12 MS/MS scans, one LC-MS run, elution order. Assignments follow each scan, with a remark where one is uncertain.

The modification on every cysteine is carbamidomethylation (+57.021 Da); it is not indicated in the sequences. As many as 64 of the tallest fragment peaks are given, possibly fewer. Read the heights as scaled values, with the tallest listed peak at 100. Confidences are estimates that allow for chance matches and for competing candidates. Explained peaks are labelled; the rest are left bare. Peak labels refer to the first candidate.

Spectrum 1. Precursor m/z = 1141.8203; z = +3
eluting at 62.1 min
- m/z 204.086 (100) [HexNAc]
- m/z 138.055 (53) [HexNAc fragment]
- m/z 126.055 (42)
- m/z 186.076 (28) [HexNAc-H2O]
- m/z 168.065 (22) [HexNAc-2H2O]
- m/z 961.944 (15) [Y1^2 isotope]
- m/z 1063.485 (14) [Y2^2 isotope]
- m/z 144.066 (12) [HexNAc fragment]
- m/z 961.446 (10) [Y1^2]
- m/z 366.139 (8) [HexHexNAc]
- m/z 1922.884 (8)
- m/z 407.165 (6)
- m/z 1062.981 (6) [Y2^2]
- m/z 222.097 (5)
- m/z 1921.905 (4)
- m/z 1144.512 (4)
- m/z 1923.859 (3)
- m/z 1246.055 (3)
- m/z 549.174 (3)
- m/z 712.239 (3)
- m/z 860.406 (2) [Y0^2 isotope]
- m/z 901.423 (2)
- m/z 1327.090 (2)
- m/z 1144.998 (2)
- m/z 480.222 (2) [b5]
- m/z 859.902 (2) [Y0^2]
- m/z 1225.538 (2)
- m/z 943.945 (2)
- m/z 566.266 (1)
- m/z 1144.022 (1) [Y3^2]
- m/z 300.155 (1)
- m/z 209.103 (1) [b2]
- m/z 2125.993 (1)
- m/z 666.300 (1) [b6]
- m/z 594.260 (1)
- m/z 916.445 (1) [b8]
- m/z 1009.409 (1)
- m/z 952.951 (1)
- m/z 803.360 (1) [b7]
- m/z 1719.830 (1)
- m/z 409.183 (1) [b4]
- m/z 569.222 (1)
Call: AHAEAWHLYN[Glycan:HexNAc6Hex3]STYR
Chance of being right: 90%
Molecular formula: C144H215N29O67; Matched intensity: 74%; From protein: Lactase/phlorizin hydrolase (Lct, F8VPT3); Residues: 1578-1591

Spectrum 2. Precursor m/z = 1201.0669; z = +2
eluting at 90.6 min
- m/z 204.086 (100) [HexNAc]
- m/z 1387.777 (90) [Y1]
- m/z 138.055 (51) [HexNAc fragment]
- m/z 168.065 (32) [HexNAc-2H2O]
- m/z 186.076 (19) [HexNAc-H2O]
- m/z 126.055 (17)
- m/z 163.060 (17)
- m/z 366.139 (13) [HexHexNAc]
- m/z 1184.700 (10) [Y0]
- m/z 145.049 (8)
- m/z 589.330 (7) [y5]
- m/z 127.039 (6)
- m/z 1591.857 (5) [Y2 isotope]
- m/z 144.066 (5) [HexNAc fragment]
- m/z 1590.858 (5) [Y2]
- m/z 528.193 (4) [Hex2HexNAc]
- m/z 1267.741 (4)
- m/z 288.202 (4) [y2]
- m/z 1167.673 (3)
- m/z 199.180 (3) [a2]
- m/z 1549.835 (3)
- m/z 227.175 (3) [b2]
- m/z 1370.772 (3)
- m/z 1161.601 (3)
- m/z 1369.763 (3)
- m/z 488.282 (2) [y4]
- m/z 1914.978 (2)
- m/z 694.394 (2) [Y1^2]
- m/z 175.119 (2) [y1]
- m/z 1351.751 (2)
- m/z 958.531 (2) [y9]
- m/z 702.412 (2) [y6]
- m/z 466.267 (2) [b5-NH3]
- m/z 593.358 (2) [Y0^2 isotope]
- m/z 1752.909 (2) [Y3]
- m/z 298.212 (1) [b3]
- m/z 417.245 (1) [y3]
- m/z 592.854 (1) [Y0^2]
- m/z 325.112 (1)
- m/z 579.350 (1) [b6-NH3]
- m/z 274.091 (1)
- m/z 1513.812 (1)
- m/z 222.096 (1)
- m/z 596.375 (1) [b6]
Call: LLAAN[Glycan:HexNAc2Hex5]ITAELR
Chance of being right: 90%
Molecular formula: C98H169N17O51; Matched intensity: 83%; From protein: NPC1-like intracellular cholesterol transporter 1 (Npc1l1, Q6T3U4); Residues: 1072-1082

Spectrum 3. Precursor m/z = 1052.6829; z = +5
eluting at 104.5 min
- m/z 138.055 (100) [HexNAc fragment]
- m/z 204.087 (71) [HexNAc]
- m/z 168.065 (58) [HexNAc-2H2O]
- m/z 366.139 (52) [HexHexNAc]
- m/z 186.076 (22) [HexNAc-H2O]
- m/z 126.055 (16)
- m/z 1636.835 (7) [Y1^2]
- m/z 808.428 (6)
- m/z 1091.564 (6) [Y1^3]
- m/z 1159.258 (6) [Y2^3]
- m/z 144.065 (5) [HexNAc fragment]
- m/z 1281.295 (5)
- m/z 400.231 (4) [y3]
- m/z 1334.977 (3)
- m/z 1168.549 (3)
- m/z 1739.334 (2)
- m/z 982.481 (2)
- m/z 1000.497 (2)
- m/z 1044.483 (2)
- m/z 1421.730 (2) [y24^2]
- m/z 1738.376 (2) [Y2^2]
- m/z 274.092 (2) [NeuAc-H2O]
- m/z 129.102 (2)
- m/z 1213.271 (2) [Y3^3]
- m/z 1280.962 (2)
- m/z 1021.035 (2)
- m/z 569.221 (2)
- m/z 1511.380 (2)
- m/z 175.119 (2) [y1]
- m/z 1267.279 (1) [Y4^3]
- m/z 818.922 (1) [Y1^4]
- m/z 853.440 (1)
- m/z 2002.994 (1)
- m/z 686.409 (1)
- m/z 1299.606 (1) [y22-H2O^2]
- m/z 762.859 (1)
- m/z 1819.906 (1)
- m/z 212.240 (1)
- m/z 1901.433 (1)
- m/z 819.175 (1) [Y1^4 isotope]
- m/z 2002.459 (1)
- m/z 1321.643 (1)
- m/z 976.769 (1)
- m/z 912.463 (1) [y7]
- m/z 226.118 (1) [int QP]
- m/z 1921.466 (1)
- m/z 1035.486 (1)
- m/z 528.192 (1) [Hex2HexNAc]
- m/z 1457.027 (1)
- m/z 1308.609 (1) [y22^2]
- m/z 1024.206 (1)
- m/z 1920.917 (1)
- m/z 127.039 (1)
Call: KVLINFFVGTDDKNSTQHIIHFDQPR, glycosylated (about 2190 Da of glycan, composition uncertain)
Chance of being right: 90%

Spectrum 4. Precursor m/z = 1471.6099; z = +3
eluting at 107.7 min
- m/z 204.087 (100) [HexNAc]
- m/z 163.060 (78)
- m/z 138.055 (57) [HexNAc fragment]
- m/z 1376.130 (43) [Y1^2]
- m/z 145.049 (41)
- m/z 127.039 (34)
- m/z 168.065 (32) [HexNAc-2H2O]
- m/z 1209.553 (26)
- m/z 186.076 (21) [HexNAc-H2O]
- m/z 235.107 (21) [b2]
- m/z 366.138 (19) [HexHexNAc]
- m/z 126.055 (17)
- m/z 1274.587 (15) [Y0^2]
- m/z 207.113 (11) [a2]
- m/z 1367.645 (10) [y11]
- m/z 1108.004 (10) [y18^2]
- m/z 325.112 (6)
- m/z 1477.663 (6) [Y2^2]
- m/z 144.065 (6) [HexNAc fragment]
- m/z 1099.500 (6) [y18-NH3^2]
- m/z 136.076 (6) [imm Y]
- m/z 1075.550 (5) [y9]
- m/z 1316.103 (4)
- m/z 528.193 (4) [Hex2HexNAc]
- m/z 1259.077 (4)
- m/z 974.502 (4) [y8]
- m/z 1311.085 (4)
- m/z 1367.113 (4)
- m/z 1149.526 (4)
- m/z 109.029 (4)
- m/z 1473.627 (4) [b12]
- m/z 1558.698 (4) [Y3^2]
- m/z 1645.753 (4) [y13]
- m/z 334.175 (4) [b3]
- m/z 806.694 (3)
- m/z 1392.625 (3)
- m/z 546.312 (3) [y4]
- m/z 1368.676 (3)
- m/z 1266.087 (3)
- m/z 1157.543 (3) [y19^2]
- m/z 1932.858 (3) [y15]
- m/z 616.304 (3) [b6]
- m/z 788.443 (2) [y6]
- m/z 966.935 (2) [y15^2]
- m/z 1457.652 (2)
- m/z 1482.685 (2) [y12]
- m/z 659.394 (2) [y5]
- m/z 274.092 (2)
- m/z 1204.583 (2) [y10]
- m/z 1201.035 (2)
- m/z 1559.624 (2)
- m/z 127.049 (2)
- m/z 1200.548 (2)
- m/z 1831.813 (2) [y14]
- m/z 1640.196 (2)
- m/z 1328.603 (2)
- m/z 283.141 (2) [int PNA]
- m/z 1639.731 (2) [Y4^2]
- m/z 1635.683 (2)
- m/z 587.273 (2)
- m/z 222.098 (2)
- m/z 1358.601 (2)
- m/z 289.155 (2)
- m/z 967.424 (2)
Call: AYVPN[Glycan:HexNAc2Hex9]ATWYDYETGEELGWRK
Chance of being right: 90%
Molecular formula: C188H278N30O91; Matched intensity: 61%; From protein: Sucrase-isomaltase, intestinal (Mgam, A0A571BF69); Residues: 753-773

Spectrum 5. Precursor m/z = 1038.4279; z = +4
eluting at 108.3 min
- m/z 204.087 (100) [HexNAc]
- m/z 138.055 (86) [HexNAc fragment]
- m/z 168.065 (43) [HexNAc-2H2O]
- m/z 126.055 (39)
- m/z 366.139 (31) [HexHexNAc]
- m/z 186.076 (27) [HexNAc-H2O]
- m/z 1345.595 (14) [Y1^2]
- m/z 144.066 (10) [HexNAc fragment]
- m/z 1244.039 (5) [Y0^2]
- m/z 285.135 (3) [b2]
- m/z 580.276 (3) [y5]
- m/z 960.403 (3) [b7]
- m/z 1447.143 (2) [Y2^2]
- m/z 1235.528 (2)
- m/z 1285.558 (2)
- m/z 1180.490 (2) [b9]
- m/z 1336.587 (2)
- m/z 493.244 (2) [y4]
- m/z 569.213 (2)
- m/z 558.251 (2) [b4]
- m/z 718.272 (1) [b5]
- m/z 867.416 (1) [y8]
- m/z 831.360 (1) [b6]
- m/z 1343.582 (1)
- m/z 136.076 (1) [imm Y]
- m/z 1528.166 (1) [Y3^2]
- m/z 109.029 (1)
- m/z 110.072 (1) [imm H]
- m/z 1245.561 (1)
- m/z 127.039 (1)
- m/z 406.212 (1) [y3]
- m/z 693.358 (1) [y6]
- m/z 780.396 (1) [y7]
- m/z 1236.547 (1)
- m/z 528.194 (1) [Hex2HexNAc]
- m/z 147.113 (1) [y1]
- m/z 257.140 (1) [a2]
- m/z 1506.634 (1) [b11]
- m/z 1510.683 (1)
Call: HFCLCLEGYYYN[Glycan:HexNAc5Hex4]SSLSSCVK
Chance of being right: 90%
Molecular formula: C173H264N32O79S3; Matched intensity: 87%; From protein: Mucin-13 (Muc13, P19467); Residues: 255-274

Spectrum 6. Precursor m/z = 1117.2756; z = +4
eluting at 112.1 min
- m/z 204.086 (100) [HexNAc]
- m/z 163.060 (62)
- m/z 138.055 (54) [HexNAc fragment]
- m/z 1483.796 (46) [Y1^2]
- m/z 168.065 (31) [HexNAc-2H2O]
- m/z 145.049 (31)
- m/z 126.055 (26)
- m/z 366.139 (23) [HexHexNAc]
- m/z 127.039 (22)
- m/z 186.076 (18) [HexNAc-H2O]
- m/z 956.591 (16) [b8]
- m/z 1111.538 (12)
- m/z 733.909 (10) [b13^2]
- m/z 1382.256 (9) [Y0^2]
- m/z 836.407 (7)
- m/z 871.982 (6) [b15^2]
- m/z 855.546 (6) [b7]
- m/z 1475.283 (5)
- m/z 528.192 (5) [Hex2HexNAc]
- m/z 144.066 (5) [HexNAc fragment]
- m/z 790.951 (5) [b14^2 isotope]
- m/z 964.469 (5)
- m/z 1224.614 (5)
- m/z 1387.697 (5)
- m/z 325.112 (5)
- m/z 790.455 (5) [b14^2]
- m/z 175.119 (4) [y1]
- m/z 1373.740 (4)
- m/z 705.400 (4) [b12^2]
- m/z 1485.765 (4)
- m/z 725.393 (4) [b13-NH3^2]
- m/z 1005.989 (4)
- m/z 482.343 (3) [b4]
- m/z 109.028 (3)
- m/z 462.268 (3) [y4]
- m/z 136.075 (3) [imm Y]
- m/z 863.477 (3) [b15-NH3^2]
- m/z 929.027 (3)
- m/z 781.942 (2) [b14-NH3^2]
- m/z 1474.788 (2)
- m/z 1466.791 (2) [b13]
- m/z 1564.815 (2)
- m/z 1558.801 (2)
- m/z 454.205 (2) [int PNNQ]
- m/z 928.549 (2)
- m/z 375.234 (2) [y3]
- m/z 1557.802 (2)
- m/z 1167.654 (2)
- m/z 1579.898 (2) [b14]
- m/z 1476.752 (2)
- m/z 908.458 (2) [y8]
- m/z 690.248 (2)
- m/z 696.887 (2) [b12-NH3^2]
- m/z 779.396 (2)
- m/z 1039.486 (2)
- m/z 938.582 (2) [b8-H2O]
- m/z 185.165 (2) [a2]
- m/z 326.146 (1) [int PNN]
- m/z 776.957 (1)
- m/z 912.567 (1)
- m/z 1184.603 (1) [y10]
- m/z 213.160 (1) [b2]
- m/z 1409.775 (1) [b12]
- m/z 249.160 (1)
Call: VILRPYLTPNNQGLYIFQGN[Glycan:HexNAc2Hex8]STVR
Chance of being right: 90%
Molecular formula: C190H305N37O85; Matched intensity: 63%; From protein: Aminopeptidase N (Anpep, P97449); Residues: 87-110

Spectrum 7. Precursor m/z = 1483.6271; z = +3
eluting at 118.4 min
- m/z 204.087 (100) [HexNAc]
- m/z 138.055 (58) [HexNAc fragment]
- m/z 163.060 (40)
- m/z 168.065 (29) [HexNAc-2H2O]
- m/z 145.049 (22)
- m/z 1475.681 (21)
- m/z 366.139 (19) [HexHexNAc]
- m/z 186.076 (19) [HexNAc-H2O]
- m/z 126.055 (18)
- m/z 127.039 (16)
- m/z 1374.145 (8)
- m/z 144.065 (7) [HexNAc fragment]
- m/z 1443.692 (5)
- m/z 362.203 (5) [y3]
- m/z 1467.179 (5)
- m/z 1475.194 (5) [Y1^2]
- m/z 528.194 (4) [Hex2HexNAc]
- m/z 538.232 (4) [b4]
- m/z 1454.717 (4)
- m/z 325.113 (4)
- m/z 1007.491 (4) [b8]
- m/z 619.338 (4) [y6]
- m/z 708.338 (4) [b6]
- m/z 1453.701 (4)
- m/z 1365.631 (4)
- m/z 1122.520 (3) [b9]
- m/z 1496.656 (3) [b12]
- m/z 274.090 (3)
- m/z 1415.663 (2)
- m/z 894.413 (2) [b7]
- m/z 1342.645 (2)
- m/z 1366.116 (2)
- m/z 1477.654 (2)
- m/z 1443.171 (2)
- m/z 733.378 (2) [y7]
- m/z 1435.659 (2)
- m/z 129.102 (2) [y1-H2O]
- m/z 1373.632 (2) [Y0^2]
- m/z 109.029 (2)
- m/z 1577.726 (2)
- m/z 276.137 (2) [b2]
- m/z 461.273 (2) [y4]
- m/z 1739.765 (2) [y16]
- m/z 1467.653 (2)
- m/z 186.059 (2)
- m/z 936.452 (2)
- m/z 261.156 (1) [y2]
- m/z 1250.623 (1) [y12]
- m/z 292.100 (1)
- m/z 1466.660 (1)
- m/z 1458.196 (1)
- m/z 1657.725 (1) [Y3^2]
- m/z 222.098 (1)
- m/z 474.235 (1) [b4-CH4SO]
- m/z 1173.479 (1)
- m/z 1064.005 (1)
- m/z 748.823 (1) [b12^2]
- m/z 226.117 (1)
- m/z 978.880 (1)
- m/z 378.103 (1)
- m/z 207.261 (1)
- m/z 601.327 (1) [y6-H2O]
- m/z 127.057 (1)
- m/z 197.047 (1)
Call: M[Oxidation]KFDGLWIDMNEPSSFVNGTVTNK, glycosylated (about 1703 Da of glycan, composition uncertain)
Chance of being right: 90%

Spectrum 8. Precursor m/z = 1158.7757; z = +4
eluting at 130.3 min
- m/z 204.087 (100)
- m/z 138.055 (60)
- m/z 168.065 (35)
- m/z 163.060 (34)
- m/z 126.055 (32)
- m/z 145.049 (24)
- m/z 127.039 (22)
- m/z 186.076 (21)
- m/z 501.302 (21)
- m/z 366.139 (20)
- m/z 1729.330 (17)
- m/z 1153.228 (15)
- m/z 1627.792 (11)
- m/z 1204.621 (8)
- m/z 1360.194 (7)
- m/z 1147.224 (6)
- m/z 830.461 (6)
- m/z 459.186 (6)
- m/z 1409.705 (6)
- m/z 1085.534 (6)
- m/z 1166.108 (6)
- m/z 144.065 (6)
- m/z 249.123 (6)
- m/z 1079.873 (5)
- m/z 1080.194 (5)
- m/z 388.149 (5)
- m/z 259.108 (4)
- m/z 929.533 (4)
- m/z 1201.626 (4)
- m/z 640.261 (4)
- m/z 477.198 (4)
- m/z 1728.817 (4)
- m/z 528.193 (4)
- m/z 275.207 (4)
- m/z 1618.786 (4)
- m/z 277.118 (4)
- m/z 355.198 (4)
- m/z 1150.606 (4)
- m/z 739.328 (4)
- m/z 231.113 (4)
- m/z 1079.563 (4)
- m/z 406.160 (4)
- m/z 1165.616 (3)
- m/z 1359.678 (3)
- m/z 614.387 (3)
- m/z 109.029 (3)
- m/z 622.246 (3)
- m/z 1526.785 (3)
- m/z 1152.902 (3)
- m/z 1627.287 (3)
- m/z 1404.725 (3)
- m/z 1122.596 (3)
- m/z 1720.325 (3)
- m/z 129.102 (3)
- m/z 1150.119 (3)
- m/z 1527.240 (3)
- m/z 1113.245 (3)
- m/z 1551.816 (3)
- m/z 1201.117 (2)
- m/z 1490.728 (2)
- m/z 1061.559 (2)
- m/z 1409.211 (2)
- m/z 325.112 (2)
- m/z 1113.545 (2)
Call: unassigned

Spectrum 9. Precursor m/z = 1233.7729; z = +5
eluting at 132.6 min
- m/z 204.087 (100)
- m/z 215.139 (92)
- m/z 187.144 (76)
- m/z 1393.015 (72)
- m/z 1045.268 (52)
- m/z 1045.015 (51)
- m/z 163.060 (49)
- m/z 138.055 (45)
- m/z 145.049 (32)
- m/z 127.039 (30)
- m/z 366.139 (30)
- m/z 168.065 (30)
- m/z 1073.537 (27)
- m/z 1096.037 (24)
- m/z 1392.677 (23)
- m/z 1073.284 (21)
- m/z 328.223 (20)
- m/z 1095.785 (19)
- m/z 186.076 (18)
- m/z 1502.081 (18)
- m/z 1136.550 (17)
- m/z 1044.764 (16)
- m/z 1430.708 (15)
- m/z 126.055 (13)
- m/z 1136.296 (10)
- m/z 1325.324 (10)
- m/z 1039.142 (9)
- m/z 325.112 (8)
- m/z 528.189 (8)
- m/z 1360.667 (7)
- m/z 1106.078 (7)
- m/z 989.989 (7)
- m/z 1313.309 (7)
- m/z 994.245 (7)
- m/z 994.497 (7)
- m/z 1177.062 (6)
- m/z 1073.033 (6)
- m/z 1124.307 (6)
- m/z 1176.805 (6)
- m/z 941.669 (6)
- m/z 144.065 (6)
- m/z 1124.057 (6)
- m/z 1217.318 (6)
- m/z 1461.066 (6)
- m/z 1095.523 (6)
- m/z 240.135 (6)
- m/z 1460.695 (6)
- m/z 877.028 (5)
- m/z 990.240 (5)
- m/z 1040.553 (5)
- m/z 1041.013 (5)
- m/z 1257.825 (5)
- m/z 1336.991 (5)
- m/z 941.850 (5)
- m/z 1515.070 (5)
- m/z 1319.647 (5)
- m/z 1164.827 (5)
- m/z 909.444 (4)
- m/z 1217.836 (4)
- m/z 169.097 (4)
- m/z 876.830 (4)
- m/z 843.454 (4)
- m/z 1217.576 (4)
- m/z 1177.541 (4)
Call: no peptide assigned

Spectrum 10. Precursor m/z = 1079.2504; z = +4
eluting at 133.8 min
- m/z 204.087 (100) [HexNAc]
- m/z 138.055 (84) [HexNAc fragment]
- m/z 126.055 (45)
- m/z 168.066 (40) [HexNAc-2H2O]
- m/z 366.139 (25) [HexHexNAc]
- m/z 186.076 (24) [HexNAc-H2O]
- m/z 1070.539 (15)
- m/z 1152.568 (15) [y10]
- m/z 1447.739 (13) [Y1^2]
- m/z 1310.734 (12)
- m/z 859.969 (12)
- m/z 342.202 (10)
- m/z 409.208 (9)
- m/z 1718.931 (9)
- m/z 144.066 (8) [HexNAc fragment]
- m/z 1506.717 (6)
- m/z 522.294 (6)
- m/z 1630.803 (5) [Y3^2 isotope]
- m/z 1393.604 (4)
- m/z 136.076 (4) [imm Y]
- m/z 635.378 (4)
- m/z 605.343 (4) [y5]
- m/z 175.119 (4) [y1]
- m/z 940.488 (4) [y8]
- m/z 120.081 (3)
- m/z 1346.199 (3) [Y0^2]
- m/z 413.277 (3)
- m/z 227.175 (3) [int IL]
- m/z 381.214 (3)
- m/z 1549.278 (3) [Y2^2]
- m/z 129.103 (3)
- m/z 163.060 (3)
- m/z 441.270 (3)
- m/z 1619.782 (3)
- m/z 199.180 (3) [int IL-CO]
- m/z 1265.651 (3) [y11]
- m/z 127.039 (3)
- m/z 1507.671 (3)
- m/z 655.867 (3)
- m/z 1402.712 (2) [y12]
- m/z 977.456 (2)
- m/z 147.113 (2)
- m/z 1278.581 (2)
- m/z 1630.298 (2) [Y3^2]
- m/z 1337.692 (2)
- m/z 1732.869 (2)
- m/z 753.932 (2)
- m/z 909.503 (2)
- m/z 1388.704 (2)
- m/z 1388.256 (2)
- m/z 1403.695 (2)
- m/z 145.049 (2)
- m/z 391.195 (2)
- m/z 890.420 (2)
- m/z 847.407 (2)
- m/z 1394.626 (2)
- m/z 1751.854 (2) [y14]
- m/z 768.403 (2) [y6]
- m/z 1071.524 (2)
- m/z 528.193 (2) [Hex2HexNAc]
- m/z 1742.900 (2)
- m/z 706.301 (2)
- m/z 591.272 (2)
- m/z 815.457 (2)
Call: GILGLSN[Glycan:HexNAc4Hex5]ATIYWHIPDTAYPGIYR
Chance of being right: 90%
Molecular formula: C189H289N35O79; Matched intensity: 64%; From protein: Neutral ceramidase (Asah2, Q9JHE3); Residues: 700-723

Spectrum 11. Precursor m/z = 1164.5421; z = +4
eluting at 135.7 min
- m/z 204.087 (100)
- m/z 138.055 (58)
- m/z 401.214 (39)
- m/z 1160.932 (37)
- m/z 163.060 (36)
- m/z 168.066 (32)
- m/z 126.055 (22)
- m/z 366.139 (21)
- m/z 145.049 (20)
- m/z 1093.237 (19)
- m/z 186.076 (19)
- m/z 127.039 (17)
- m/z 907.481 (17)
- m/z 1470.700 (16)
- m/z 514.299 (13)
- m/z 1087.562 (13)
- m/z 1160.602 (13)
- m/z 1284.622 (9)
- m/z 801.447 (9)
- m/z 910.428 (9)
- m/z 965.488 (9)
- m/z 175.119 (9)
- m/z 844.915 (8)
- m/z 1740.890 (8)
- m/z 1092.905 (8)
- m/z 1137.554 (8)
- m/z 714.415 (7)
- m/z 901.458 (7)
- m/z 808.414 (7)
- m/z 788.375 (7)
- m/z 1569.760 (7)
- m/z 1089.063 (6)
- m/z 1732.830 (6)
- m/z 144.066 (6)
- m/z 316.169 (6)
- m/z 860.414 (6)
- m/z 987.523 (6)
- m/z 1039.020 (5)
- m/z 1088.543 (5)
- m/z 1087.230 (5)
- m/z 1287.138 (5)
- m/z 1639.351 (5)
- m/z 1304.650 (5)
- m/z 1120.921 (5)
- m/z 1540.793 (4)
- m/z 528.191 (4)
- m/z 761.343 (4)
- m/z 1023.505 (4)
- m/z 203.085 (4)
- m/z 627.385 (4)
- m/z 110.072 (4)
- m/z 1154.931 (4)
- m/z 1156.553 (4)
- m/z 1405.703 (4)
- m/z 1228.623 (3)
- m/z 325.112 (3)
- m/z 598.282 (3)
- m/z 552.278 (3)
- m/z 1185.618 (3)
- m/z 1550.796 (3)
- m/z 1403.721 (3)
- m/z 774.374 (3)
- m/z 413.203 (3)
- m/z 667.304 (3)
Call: not identified

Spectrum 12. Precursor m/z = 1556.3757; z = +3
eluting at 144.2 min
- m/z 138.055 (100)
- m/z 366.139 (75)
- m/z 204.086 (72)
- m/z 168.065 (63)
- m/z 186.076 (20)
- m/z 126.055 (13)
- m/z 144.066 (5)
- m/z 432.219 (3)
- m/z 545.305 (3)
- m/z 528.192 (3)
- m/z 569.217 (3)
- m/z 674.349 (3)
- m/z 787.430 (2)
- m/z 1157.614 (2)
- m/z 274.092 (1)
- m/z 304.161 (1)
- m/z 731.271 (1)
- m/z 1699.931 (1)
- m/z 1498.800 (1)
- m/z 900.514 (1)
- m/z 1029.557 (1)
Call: unknown

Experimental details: The sample derives from Mus musculus. Sample details: genotype: wild type; material: intestine; extract: integral membrane fraction (carbonate-extracted); time: adult. The enzyme used for digestion was trypsin.